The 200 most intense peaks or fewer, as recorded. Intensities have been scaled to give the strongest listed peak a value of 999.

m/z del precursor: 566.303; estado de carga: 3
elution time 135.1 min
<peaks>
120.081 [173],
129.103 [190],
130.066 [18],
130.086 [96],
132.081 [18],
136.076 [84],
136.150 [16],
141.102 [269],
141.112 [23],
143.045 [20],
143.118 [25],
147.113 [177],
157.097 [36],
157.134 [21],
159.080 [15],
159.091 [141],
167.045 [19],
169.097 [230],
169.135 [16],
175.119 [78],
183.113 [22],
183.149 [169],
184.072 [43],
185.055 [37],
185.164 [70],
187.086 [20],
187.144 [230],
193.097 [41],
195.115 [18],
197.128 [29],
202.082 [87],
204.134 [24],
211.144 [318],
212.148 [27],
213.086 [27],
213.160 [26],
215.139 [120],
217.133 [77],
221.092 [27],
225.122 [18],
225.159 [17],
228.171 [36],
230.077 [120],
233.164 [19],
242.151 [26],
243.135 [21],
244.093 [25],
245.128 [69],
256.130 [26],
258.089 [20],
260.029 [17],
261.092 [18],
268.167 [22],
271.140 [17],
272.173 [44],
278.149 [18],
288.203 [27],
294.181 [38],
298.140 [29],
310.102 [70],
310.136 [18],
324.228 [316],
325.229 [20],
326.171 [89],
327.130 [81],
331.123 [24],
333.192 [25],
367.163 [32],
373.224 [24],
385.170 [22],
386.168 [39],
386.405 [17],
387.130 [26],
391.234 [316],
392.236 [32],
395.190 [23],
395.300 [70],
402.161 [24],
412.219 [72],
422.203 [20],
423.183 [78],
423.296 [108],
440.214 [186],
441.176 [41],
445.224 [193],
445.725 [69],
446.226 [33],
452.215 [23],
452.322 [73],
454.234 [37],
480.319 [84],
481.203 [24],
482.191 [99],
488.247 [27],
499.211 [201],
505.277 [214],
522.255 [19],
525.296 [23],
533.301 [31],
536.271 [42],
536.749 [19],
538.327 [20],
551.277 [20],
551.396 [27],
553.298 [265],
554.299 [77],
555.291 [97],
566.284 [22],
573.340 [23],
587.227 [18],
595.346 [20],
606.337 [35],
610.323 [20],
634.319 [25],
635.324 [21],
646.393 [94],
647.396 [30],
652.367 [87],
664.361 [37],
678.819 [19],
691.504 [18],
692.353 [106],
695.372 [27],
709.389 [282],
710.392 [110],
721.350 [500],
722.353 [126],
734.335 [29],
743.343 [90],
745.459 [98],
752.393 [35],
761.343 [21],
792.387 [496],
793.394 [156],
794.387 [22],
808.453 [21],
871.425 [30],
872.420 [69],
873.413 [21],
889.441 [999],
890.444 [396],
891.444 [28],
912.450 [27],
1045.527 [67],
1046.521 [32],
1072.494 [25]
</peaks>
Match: NDPLLVGVPASENPFK
Posterior probability: 99%
Close rivals: none in contention
Chemical formula: C77H121N19O24
Calculated monoisotopic mass: 1695.8832 Da
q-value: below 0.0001
Protein's organism: Mus musculus
Residues the ladder does not order: N1-D2
Identified fragments:
889.441,y8
721.350,y6
792.387,y7
890.444,y8 13C
211.144,int PL
391.234,y3
324.228,int PLL
709.389,b7
141.102,int PA-CO
553.298,b5
169.097,int PA
505.277,y4
499.211,int PASEN
445.224,y8++
129.103,y1-H2O
440.214,b4
147.113,y1
120.081,imm F
183.149,int PL-CO
793.394,y7 13C
722.353,y6 13C
230.077,b2
710.392,b7 13C
423.296,int PLLV
130.086,y1-NH3
326.171,int DPL
202.082,a2
652.367,b6
480.319,int PLLVG
327.130,b3
423.183,b4-NH3
217.133,int PF-CO
554.299,b5 13C
412.219,a4
185.164,int LV-CO
310.102,b3-NH3
245.128,int PF
445.725,y8++ 13C
872.420,y8-NH3
1045.527,y10
536.271,b5-NH3
294.181,y2
157.097,int VG
446.226,y8++ 13C2
392.236,y3 13C
1046.521,y10 13C
871.425,y8-H2O
197.128,int VP
891.444,y8 13C2
212.148,int PL 13C
213.086,int DP
488.247,y4-NH3
256.130,int PAS
213.160,int LV
634.319,y5
244.093,int EN
331.123,int SEN
402.161,int ASEN
373.224,y3-H2O
385.170,int PASE
268.167,int VPA
635.324,y5 13C
808.453,b8
422.203,b4-H2O
325.229,int PLL 13C
169.135,int VP-CO

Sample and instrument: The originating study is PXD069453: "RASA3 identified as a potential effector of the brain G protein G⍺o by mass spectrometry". The sample derives from Mus musculus. Enzyme used for proteolysis: trypsin. Peptides were fragmented with HCD and the spectra were recorded on Q Exactive Plus.